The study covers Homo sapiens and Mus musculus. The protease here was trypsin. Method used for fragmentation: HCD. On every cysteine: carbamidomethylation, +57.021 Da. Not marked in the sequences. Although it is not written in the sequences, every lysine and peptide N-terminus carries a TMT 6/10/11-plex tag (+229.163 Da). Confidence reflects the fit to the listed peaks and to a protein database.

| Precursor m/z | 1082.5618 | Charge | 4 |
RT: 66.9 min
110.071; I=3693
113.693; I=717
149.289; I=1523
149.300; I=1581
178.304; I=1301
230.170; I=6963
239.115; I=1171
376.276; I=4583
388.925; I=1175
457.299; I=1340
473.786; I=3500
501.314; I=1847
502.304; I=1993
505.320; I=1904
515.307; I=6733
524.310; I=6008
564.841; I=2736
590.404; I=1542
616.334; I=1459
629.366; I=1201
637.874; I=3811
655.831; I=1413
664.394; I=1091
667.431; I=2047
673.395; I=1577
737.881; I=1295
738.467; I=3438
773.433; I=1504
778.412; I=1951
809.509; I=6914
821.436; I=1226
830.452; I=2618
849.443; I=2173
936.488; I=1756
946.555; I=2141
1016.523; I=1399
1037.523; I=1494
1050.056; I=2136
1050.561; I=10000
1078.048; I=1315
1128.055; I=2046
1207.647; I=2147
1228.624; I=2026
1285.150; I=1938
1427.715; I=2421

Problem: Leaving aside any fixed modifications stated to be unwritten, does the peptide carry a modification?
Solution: No, none to report.

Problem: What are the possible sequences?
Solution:
1. VAGPLAAHTVQAEANVNSITTEEKDDAVTSAGSEEK	99%

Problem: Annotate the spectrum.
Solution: 230.17 intact tag | 809.51 b7 | 515.31 b9-18^2 | 524.31 b9^2 | 376.28 y1 | 637.87 b11^2 | 110.07 Imm-H | 473.79 b8^2 | 738.47 b6 | 564.84 b10-18^2 | 830.45 b15^2 | 849.44 y6 | 1207.65 y10 | 946.56 b8 | 667.43 b5 | 1128.06 y17^2 | 778.41 y5 | 1285.15 y20^2 | 505.32 y2 | 936.49 y7 | 673.40 b12^2 | 773.43 b14^2 | 1037.52 y8 | 457.30 b3 | 1078.05 prec-18^4 | 821.44 b15-18^2 | 629.37 b11-17^2 | 239.12 int(HT) | 664.39 b12-18^2

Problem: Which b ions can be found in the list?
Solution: b3, b5, b6, b7, b8, b9, b11, b12, b14 and b15.

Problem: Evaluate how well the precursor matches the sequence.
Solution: We calculate m/z 1082.5682, so the error is -5.9 ppm.

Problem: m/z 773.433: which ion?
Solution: m/z: 773.433 | Ion: b14^2 | Description: the first 14 residues (VAGPLAAHTVQAEA), charge 2+